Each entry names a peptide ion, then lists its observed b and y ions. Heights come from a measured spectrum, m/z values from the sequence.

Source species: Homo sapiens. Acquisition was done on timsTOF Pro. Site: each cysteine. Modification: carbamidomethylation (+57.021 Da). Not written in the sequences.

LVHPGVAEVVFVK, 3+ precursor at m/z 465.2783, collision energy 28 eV
1) 246.181 (556) (y2)
2) 337.703 (207) (b7^2)
3) 350.219 (767) (b3)
4) 393.250 (406) (y3)
5) 402.224 (474) (b8^2)
6) 447.271 (162) (b4)
7) 492.318 (1000) (y4)
8) 504.293 (560) (b5)
9) 522.808 (109) (y10^2)
10) 591.338 (222) (y11^2)
11) 591.386 (226) (y5)
12) 603.361 (654) (b6)
13) 674.398 (602) (b7)
14) 720.429 (342) (y6)
15) 791.466 (94) (y7)
16) 803.441 (244) (b8)
17) 902.509 (150) (b9)
18) 1001.578 (184) (b10)
19) 1044.609 (83) (y10)

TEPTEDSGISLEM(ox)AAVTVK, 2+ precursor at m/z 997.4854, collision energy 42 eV
1) 231.098 (426) (b2)
2) 246.181 (261) (y2)
3) 328.150 (309) (b3)
4) 347.229 (1000) (y3)
5) 429.198 (261) (b4)
6) 446.297 (529) (y4)
7) 517.334 (299) (y5)
8) 558.241 (560) (b5)
9) 588.372 (347) (y6)
10) 673.268 (340) (b6)
11) 735.407 (474) (y7)
12) 760.300 (464) (b7)
13) 817.321 (103) (b8)
14) 864.450 (705) (y8)
15) 930.405 (715) (b9)
16) 977.534 (258) (y9)
17) 1017.437 (237) (b10)
18) 1064.566 (457) (y10)
19) 1130.521 (141) (b11)
20) 1177.650 (175) (y11)
21) 1234.671 (134) (y12)
22) 1259.564 (41) (b12)
23) 1321.703 (76) (y13)
24) 1406.599 (86) (b13)
25) 1436.730 (110) (y14)
26) 1477.636 (82) (b14)
27) 1548.673 (79) (b15)
28) 1565.773 (38) (y15)
29) 1647.742 (72) (b16)

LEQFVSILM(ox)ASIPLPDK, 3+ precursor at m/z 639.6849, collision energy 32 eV
1) 243.134 (171) (b2)
2) 262.140 (112) (y2)
3) 359.193 (1000) (y3)
4) 371.193 (255) (b3)
5) 472.277 (121) (y4)
6) 518.261 (301) (b4)
7) 550.805 (242) (y10^2)
8) 569.329 (488) (y5)
9) 617.329 (174) (b5)
10) 682.413 (168) (y6)
11) 704.361 (208) (b6)
12) 769.445 (171) (y7)
13) 817.445 (99) (b7)
14) 840.483 (168) (y8)
15) 902.482 (96) (y16^2)
16) 930.529 (34) (b8)
17) 987.518 (99) (y9)
18) 1077.565 (31) (b9)
19) 1300.718 (34) (y12)
20) 1348.718 (34) (b12)

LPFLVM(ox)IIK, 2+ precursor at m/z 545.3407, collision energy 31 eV
1) 211.144 (1000) (b2)
2) 260.197 (360) (y2)
3) 358.213 (973) (b3)
4) 373.281 (760) (y3)
5) 471.297 (293) (b4)
6) 520.316 (813) (y4)
7) 619.385 (747) (y5)
8) 717.400 (360) (b6)
9) 732.469 (867) (y6)
10) 830.484 (307) (b7)
11) 879.537 (733) (y7)
12) 943.569 (160) (b8)
13) 976.590 (320) (y8)

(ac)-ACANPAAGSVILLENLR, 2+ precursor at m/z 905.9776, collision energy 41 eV
1) 274.086 (650) (b2)
2) 288.203 (100) (y2)
3) 345.123 (482) (b3)
4) 402.246 (193) (y3)
5) 459.166 (1000) (b4)
6) 531.289 (618) (y4)
7) 556.218 (321) (b5)
8) 627.255 (603) (b6)
9) 644.373 (813) (y5)
10) 698.293 (374) (b7)
11) 755.314 (238) (b8)
12) 757.457 (726) (y6)
13) 842.346 (134) (b9)
14) 870.541 (359) (y7)
15) 941.415 (117) (b10)
16) 969.609 (225) (y8)
17) 1054.499 (70) (b11)
18) 1056.641 (321) (y9)
19) 1113.663 (592) (y10)
20) 1167.583 (102) (b12)
21) 1184.700 (318) (y11)
22) 1255.737 (119) (y12)
23) 1352.790 (340) (y13)
24) 1466.833 (28) (y14)
25) 1537.870 (66) (y15)